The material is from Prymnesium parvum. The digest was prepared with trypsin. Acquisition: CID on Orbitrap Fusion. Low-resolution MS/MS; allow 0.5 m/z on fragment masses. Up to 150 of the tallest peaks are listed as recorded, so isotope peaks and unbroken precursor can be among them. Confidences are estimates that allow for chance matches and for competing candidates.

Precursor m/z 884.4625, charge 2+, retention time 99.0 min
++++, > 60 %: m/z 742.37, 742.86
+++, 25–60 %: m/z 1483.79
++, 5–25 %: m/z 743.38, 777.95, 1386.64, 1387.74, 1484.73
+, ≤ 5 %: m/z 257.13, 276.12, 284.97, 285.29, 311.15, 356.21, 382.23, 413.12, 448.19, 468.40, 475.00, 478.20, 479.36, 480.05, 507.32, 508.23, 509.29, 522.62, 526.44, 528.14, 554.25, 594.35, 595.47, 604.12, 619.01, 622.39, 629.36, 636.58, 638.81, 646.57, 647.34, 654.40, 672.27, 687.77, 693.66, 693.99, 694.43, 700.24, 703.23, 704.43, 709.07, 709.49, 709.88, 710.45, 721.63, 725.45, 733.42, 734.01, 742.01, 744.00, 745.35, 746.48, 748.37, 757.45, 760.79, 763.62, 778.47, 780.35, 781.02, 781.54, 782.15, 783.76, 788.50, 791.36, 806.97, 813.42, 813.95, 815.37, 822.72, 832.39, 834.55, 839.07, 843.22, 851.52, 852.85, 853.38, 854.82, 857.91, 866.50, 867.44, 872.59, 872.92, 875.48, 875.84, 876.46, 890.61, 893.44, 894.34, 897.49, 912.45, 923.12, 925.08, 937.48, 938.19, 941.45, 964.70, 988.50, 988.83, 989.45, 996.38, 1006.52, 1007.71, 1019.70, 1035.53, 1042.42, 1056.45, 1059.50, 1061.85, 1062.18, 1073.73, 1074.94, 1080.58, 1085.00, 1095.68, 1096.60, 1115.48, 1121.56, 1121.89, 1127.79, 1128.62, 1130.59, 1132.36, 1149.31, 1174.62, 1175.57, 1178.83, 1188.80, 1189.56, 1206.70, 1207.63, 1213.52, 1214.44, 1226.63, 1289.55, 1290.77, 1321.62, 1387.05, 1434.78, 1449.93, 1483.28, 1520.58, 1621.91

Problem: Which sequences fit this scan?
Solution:
1. AAAAPPPADLIADFQATK [very high, 99%]

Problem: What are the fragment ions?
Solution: y5 594.35, y7 +AD 780.35, y12 1289.55, y13 +P 1386.64, y14 +P 1483.79, y14++ 742.37, y15++ +A 777.95, y16++ +A 813.42, b4 284.97, b5 +P 382.23, y5 iso1 595.47, y14 iso1 1484.73

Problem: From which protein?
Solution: V-type proton ATPase subunit D (AB1Y20_008742, A0AB34IR72), residues 226 to 243.

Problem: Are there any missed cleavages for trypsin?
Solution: None.